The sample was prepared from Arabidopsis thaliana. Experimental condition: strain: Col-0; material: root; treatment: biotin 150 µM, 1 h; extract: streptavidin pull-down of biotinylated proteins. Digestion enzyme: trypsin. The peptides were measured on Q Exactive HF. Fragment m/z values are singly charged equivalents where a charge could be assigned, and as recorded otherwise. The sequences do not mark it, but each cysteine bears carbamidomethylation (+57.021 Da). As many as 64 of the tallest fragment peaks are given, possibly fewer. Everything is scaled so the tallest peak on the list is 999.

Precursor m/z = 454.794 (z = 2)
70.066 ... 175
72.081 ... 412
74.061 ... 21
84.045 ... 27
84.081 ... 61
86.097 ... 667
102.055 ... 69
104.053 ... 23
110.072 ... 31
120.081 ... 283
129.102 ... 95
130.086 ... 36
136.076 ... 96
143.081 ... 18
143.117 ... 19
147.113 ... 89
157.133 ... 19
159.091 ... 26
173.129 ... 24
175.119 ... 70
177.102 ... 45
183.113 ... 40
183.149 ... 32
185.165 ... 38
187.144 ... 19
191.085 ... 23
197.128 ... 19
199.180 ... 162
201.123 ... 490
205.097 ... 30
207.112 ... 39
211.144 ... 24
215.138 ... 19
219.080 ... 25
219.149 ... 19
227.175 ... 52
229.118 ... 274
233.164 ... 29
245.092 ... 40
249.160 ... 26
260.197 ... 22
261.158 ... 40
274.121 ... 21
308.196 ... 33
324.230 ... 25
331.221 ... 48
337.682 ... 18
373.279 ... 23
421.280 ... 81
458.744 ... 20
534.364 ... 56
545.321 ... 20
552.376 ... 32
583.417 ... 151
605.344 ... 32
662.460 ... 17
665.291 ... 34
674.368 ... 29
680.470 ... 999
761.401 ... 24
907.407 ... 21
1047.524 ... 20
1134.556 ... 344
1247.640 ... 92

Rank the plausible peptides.
VEPPILLK, 99%

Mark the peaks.
* 147.113 = y1 +K
* 260.197 = y2 +L
* 373.279 = y3 +L
* 583.417 = y5 +PI
* 680.470 = y6 +P
* 229.118 = b2 +VE
* 129.102 = y1-H2O
* 130.086 = y1-NH3
* 201.123 = a2
* 183.149 = internal PI-CO
* 199.180 = internal IL-CO
* 211.144 = internal PI
* 227.175 = internal IL
* 308.196 = internal PPI
* 324.230 = internal PIL
* 421.280 = internal PPIL
* 534.364 = internal PPILL
* 70.066 = immonium P
* 72.081 = immonium V
* 84.045 = immonium E-H2O
* 84.081 = immonium K-NH3
* 86.097 = immonium L/I
* 102.055 = immonium E

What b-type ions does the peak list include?
b2.

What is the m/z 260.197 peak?
The m/z 260.197 peak is y2, meaning the last 2 residues (LK), charge 1+.

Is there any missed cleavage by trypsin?
No.